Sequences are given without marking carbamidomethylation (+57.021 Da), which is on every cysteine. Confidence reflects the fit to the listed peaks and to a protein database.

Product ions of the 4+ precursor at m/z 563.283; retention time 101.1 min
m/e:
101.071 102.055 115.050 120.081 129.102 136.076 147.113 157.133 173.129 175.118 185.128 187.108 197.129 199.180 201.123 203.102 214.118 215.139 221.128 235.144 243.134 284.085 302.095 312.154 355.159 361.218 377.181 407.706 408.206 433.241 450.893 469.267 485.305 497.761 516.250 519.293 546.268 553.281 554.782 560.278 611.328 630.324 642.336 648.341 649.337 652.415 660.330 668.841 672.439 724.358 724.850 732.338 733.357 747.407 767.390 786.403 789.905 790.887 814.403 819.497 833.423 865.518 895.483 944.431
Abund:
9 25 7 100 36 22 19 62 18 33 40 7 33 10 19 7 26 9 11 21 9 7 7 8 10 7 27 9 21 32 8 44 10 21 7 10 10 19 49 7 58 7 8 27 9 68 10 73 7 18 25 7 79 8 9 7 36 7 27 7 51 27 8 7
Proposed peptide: ALEGDVSLEDLNEGVRPGHSR 99%
Modifications: none
Theoretical neutral mass: 2249.1036 Da
Matched intensity: 50%
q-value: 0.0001
Order taken from the database: A1-L2, E3-V6, G14-R16, P17-S20
Peak identities: 102.06 imm. E; 157.13 a_2; 173.13 SL-CO internal; 175.12 y_1; 185.13 b_2; 187.11 VS internal; 201.12 SL internal; 215.14 LE-CO internal; 243.13 LE internal; 433.24 y_8 2+; 497.76 y_9 2+; 546.27 y_10-NH3 2+; 553.28 y_5; 554.78 y_10 2+; 611.33 y_11 2+; 660.33 y_12-NH3 2+; 668.84 y_12 2+; 724.36 y_13-H2O 2+; 724.85 y_13-NH3 2+; 733.36 y_13 2+; 767.39 b_8-H2O; 789.91 y_14 2+; 833.42 y_15 2+

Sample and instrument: Digestion enzyme: trypsin. Instrument for these spectra: Q Exactive.